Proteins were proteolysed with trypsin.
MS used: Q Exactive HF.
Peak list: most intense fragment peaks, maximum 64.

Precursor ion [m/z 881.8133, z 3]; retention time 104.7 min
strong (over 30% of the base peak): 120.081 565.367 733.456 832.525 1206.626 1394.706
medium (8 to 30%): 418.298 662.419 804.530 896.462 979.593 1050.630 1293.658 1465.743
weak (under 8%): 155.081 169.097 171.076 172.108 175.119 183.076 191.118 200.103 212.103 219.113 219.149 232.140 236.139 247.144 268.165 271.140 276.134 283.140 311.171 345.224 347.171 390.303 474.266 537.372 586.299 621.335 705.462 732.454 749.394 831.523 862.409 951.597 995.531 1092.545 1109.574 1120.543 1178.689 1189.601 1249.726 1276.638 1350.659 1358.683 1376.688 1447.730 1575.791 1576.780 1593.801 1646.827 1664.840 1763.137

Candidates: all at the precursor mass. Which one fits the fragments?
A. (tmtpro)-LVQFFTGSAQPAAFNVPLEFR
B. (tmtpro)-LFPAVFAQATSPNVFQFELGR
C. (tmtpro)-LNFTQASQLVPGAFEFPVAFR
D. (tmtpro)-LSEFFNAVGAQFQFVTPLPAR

Answer: B

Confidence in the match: very strong, 99%
Fragment matches: 120.08 is F immonium; 169.10 is internal-PA; 172.11 is internal-AQ-28; 175.12 is y1; 191.12 is internal-FA-28; 200.10 is internal-AQ; 212.10 is internal-PN; 219.11 is internal-FA; 219.15 is internal-VF-28; 232.14 is y2; 247.14 is internal-VF; 268.17 is internal-PAV; 271.14 is internal-AQA; 276.13 is internal-FQ; 311.17 is y5^2; 345.22 is y3; 347.17 is internal-FAQ; 390.30 is a1; 418.30 is b1; 474.27 is y4; 537.37 is a2; 565.37 is b2; 586.30 is internal-PNVFQ; 621.34 is y5; 662.42 is b3; 705.46 is a4; 733.46 is b4; 749.39 is y6; 804.53 is a5; 832.53 is b5; 896.46 is y7; 951.60 is a6; 979.59 is b6; 995.53 is y8; 1050.63 is b7; 1092.55 is y9-17; 1109.57 is y9; 1178.69 is b8; 1189.60 is y10-17; 1206.63 is y10; 1249.73 is b9; 1276.64 is y11-17; 1293.66 is y11; 1376.69 is y12-18; 1394.71 is y12; 1447.73 is y13-18; 1465.74 is y13; 1575.79 is y14-18; 1576.78 is y14-17; 1593.80 is y14; 1646.83 is y15-18; 1664.84 is y15